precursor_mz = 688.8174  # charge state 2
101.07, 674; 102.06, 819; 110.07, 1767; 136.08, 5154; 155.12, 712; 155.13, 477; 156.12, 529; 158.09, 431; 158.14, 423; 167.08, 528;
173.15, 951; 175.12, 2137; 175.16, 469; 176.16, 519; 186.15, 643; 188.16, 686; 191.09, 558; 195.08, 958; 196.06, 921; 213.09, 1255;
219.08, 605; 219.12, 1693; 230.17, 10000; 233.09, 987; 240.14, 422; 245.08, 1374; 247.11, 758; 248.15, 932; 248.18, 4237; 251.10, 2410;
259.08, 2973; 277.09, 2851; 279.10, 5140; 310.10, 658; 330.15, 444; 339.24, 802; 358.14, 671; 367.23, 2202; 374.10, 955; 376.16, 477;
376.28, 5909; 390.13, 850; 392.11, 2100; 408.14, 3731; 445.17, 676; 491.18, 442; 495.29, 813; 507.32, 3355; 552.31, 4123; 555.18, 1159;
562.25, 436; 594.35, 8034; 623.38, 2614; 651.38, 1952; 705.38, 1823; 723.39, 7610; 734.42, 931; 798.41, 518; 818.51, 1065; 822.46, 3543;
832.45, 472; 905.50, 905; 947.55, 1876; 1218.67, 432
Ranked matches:
#1 YDEM[Oxidation]VESMK[TMT6plex] (near certain)
PTMs: oxidation on M4 and a TMT 6/10/11-plex tag on K9
Chemical formula: C55[13C]4H94N11[15N]O21S2
Monoisotopic mass: 1375.6202 Da
Matched intensity: 65%
Cleavages seen: 7 of 8
Protein match: 14-3-3 protein epsilon (YWHAE, P62258)
Residues: 20-28
Measured neutral mass: 1375.620 Da
Fragment annotation: 102.06 (Imm-E) | 136.08 (Imm-Y) | 191.09 (int SM-CO) | 219.08 (int SM) | 219.12 (int M[Oxidation]V-CO) | 230.17 (whole tag) | 245.08 (int DE) | 247.11 (int M[Oxidation]V) | 251.10 (a2) | 259.08 (int EM[Oxidation]-H2O) | 277.09 (int EM[Oxidation]) | 279.10 (b2) | 358.14 (int EM[Oxidation]V-H2O) | 374.10 (int DEM[Oxidation]-H2O) | 376.16 (int EM[Oxidation]V) | 376.28 (y1) | 390.13 (b3-H2O) | 392.11 (int DEM[Oxidation]) | 408.14 (b3) | 491.18 (b4-CH4SO) | 507.32 (y2) | 555.18 (b4) | 594.35 (y3) | 705.38 (y4-H2O) | 723.39 (y4) | 822.46 (y5) | 905.50 (y6-CH4SO)

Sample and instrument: The sample under study is from Homo sapiens. Conditions of this sample: strain: iPSC line with NKX2-1 GFP and SFTPC tdTomato reporters; material: iPSC-derived alveolar epithelial type 2 cells; genotype: doxycycline-inducible KRAS G12D in AAVS1; extract: whole proteome; tmt mix: doxycycline vs vehicle. Cleavage enzyme: trypsin. The spectra were recorded on Q Exactive HF-X. Fragment peaks have been charge-reduced to 1+ wherever their charge could be determined.